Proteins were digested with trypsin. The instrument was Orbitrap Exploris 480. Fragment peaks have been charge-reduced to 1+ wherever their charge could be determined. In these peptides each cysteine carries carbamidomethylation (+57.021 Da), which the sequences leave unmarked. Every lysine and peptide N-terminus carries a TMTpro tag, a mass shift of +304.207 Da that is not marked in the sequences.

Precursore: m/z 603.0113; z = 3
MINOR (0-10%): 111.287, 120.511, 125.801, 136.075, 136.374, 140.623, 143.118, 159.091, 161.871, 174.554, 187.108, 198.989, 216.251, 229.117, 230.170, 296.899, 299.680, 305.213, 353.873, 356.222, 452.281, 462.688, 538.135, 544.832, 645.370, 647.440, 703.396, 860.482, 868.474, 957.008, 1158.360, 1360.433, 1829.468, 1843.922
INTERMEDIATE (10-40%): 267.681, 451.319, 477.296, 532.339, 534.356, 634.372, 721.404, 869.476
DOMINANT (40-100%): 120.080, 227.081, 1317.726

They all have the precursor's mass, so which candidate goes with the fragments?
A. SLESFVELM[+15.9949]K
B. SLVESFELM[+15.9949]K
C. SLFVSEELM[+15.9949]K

It's A: SLESFVELM[+15.9949]K. Ion types: b and y; matched: 6 for A, 3 for B and 3 for C.

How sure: secure
Peak annotations: y1 451.319 | y2^2 299.680 | y3^2 356.222 | b3 634.372 | b4 721.404 | b5 868.474 | y2-CH4SO 534.356 | y2-CH4SO^2 267.681 | y3-CH4SO 647.440 | b4-H2O 703.396 | imm(F) 120.080 | tag ion 305.213